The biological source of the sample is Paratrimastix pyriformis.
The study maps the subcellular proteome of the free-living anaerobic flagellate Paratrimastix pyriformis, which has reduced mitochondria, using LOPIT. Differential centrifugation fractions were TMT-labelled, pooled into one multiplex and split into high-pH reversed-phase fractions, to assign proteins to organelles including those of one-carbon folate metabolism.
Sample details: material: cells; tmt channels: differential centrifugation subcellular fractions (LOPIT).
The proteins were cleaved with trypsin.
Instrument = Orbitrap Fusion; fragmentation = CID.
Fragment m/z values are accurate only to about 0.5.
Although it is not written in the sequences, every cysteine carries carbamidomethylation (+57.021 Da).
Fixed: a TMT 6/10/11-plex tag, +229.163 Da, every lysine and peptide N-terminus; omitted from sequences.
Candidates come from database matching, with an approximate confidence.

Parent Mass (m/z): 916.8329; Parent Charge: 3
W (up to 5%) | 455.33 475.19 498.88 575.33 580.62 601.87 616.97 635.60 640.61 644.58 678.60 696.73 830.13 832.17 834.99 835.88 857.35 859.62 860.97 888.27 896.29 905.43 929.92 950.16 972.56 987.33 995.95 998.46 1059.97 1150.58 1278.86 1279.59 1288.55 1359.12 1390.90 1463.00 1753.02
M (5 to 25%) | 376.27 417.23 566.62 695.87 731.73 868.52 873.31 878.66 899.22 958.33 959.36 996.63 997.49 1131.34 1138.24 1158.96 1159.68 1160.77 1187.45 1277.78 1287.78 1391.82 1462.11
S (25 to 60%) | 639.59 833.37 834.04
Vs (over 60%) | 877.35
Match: LYEWLNTAGLAQYYPNFVK, 0.99
Chemical formula: C127[13C]8H196N26[15N]2O33 | Theoretical neutral mass: 2747.4729 Da | Error: +1.5 ppm | Matched intensity: 57% | Bond coverage: 7 of 18 | From protein: Kinesin-like protein (PAPYR_3105, A0ABQ8UPW0) | Precursor neutral mass: 2747.477 Da | Order not shown by the fragments: L1-G9, P15-V18
Assignments: y(1) = 376.27; y(5) = 833.37; y(6) = 996.63; y(6)++ = 498.88; y(7) = 1159.68; y(8) = 1287.78; y(8)++ = 644.58; b(9) = 1277.78; b(9)++ = 639.59; b(10) = 1390.90; b(10)++ = 695.87; b(11)++ = 731.73; b(13) = 1753.02; b(13)++ = 877.35; b(14)++ = 958.33; b(18)++ = 1187.45; y(6) 13C = 997.49; y(7) 13C = 1160.77; b(9) 13C = 1278.86